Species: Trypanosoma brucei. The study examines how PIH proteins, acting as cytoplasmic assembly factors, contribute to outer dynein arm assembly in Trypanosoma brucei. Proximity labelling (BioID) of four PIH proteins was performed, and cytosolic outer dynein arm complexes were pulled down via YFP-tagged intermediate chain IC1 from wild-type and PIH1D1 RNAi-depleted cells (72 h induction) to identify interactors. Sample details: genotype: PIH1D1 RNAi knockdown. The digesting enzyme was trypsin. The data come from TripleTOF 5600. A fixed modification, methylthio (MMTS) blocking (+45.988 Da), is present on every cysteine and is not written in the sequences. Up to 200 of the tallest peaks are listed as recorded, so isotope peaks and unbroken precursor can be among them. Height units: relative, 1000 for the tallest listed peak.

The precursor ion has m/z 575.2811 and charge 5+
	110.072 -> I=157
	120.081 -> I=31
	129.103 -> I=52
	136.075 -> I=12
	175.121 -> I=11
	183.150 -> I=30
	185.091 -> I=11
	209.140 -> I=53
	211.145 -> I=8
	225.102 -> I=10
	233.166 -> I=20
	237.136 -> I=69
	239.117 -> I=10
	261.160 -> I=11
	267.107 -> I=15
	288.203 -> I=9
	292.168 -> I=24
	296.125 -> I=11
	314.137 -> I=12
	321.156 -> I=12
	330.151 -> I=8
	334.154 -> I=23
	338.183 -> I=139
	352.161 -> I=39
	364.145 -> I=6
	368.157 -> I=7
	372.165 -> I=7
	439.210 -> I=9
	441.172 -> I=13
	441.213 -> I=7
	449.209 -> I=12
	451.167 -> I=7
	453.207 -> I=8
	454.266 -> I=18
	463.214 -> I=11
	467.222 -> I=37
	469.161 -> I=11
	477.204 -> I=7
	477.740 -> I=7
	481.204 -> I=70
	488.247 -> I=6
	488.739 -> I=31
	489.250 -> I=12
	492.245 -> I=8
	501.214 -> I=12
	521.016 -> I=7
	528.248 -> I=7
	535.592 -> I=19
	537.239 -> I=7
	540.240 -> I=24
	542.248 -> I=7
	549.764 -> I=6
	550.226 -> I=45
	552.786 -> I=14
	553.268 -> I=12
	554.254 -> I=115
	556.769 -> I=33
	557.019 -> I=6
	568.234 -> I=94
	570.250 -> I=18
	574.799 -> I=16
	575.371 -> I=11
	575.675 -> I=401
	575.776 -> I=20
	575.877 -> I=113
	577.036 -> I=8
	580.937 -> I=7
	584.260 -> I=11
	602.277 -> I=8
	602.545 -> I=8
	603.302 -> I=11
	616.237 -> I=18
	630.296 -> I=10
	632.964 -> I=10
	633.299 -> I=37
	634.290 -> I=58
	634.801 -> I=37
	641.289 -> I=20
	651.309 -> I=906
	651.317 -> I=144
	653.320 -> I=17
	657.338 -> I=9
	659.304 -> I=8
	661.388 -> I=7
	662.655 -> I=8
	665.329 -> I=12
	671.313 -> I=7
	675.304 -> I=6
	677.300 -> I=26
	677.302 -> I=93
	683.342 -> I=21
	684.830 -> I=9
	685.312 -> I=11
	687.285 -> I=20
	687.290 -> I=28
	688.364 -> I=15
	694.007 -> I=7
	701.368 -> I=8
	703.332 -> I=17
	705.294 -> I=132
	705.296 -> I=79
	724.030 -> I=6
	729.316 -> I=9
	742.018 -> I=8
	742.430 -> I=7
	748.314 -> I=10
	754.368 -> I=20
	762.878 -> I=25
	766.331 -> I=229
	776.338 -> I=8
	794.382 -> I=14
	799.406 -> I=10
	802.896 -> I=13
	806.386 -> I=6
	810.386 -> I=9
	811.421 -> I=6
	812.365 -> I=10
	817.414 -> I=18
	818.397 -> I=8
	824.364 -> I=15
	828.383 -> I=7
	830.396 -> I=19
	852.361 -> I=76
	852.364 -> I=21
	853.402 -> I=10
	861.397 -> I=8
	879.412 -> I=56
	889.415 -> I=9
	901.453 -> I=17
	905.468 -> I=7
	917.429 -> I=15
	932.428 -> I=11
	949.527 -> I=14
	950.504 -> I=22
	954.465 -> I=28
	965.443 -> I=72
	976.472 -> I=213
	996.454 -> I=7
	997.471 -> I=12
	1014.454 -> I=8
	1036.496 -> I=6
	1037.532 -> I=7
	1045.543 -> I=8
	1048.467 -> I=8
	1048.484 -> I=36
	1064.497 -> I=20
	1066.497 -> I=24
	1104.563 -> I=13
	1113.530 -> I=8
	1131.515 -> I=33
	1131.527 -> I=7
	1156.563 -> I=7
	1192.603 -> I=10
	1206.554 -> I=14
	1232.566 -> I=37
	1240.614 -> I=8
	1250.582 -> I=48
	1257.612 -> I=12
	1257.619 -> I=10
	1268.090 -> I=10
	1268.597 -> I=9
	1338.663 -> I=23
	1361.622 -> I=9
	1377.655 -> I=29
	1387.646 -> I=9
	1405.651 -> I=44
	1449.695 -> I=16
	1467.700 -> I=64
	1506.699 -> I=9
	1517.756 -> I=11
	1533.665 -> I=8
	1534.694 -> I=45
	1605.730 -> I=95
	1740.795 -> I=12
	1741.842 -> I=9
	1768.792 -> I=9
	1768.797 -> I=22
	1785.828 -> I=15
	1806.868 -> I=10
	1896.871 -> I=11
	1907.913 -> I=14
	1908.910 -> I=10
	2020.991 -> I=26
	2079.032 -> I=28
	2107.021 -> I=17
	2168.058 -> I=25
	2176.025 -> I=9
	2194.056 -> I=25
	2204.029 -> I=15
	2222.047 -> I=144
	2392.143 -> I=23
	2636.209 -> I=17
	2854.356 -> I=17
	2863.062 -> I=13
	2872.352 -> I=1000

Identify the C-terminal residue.
Arginine [R].

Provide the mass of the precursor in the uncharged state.
In daltons, 2871.369, from (m/z − 1.00728) × 5.

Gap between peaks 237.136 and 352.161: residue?
Gap: 115.025 | Match: aspartate (D) | Residue mass: 115.027

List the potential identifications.
HVDESHFLTTTHEAYKPIDPSEYR
Probability: 90%

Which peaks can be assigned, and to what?
y1 = 175.121; y2 = 338.183; y3 = 467.222; y4 = 554.254; y5 = 651.309; y6 = 766.331; y7 = 879.412; y8 = 976.472; y8^2 = 488.739; y9 = 1104.563; y9^2 = 552.786; y11 = 1338.663; y12 = 1467.700; y13^2 = 802.896; y13^3 = 535.592; y14^2 = 853.402; y15 = 1806.868; y16 = 1907.913; y16^2 = 954.465; y17 = 2020.991; y18 = 2168.058; y20 = 2392.143; y22 = 2636.209; b2 = 237.136; b3 = 352.161; b4 = 481.204; b5 = 568.234; b6 = 705.294; b7 = 852.364; b8 = 965.443; b9 = 1066.497; b11^2 = 634.801; b12 = 1405.651; b12^2 = 703.332; b13 = 1534.694; b14 = 1605.730; b15 = 1768.797; b16 = 1896.871; b16^3 = 632.964; b17^2 = 997.471; b17^3 = 665.329; b18 = 2107.021; b19 = 2222.047; b22^2 = 1268.090; y2-NH3 = 321.156; y3-H2O = 449.209; y4-NH3 = 537.239; y5-H2O = 633.299; y5-NH3 = 634.290; y6-H2O = 748.314; y7-H2O = 861.397; y12-H2O = 1449.695; b3-H2O = 334.154; b5-H2O = 550.226; b6-H2O = 687.285; b9-H2O = 1048.484; b11-H2O = 1250.582; b12-H2O = 1387.646; b19-H2O = 2204.029; a2 = 209.140; a4 = 453.207; a5 = 540.240; a6 = 677.300; a7 = 824.364; a12 = 1377.655; a13 = 1506.699; a15 = 1740.795; a18 = 2079.032; a19 = 2194.056; parent = 2872.352; PI-CO internal = 183.150; PS internal = 185.091; PI internal = 211.145; SH internal = 225.102; FL-CO internal = 233.166; TH internal = 239.117; FL internal = 261.160; HE internal = 267.107; YK internal = 292.168; PSE-H2O internal = 296.125; PSE internal = 314.137; EAY internal = 364.145; THE internal = 368.157; SHF internal = 372.165; TTTH internal = 441.213; KPID internal = 454.266; DESH internal = 469.161; PSEY internal = 477.204; EAYK internal = 492.245; ESHF internal = 501.214; immonium H = 110.072; immonium F = 120.081; immonium Y = 136.075; y8^2 13C = 489.250; b22^2 13C = 1268.597; y16 13C = 1908.910

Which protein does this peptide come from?
Microtubule-associated protein P320 (P21787), residues 19 to 42.